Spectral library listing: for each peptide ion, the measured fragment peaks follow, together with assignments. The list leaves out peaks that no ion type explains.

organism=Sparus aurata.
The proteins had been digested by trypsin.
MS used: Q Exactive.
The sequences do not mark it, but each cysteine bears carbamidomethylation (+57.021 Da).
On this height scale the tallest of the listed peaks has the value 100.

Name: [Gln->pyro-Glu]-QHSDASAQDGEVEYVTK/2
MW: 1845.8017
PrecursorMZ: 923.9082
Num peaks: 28
129.101 24 y1-18
130.085 14 y1-17
136.075 34 imm Y
147.111 35 y1
221.101 39 a2
230.148 14 y2-18
248.159 38 y2
249.097 74 b2
336.128 39 b3
347.227 27 y3
433.145 27 b4-18
451.154 100 b4
510.290 34 y4
522.192 79 b5
591.212 42 b6-18
609.222 14 b6
639.331 26 y5
662.249 26 b7-18
738.398 15 y6
808.318 16 b8
914.895 22 prec-18^2+
1039.486 28 y9
1109.411 17 b11
1167.539 16 y10
1238.579 25 y11
1325.615 38 y12
1337.512 27 b13
1598.705 20 y15
Certainty: almost certain, 99%

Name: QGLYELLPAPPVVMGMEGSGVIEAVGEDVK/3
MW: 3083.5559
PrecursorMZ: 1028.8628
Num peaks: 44
215.138 12 internal EL-28
243.132 11 internal EL
246.180 34 y2
293.112 22 internal YE
294.180 35 internal PPV
299.170 27 b3
302.097 16 internal GED
314.169 13 internal IEA
361.205 18 y3
393.247 48 internal PPVV
401.165 12 internal VGED
406.195 16 internal LYE
445.207 11 b4-17
462.269 15 internal PAPPV
490.249 10 y4
524.288 14 internal PPVVM
547.270 100 y5
561.337 24 internal PAPPVV
574.247 23 b5-17
581.310 13 internal PPVVMG
591.274 13 b5
646.337 40 y6
686.348 11 b6-18
687.330 31 b6-17
704.358 33 b6
717.375 47 y7
789.448 16 a7
799.433 17 b7-18
817.441 62 b7
828.407 11 y8-18
846.415 46 y8
959.501 81 y9
967.521 12 b9-18
985.531 73 b9
1050.516 54 y21^2+
1058.566 25 y10
1115.590 42 y11
1202.619 25 y12
1259.644 74 y13
1278.711 20 b12
1388.681 31 y14
1565.830 10 b15
1576.747 28 y16
1707.784 16 y17
Certainty: almost certain, 99%